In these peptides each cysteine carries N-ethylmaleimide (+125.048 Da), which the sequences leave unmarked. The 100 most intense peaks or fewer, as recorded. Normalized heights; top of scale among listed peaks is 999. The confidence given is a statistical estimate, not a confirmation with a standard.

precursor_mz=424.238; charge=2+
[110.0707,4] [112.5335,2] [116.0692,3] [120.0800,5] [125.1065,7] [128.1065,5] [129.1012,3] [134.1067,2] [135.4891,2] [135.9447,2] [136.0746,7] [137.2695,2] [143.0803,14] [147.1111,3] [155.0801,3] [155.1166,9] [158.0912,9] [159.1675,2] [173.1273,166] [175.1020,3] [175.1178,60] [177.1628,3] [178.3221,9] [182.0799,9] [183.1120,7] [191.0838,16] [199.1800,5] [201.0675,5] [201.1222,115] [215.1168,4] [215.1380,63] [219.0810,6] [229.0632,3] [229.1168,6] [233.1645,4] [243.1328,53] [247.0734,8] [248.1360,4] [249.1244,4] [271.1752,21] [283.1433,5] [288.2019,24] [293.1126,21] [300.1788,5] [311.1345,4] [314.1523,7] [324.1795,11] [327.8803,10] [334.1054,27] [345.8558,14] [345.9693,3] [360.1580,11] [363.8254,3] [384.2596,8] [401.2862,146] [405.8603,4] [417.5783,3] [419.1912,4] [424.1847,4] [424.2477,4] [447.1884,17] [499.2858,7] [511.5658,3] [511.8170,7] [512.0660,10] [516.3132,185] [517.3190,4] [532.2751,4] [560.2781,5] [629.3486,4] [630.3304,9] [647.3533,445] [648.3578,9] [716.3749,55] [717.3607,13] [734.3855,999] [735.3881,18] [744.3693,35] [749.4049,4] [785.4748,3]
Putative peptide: ISMDLLR - moderate / ISMDLIR - very weak
Mass alone cannot separate the I and L versions.
Peak assignments under the best match: {"175.1178": "y1", "288.2019": "y2", "401.2862": "y3", "516.3132": "y4", "647.3533": "y5", "324.1795": "y5++", "734.3855": "y6", "201.1222": "b2", "447.1884": "b4", "560.2781": "b5", "158.0912": "y1-NH3", "271.1752": "y2-NH3", "384.2596": "y3-NH3", "499.2858": "y4-NH3", "629.3486": "y5-H2O", "630.3304": "y5-NH3", "716.3749": "y6-H2O", "717.3607": "y6-NH3", "183.1120": "b2-H2O", "314.1523": "b3-H2O", "173.1273": "a2", "419.1912": "a4", "532.2751": "a5", "191.0838": "SM-CO internal", "201.0675": "SM-H2O internal", "219.0810": "SM internal", "229.1168": "DL internal", "247.0734": "MD internal", "334.1054": "SMD internal", "360.1580": "MDL internal", "517.3190": "y4 M+1", "648.3578": "y5 M+1", "735.3881": "y6 M+1"}

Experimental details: Organisms in this study: Yarrowia lipolytica and Rhodotorula toruloides. Conditions of this sample: strain: IFO0880; material: cells; method: label-free data-dependent acquisition, Orbitrap Fusion Lumos. The sample was digested using trypsin. Spectra were acquired by HCD fragmentation.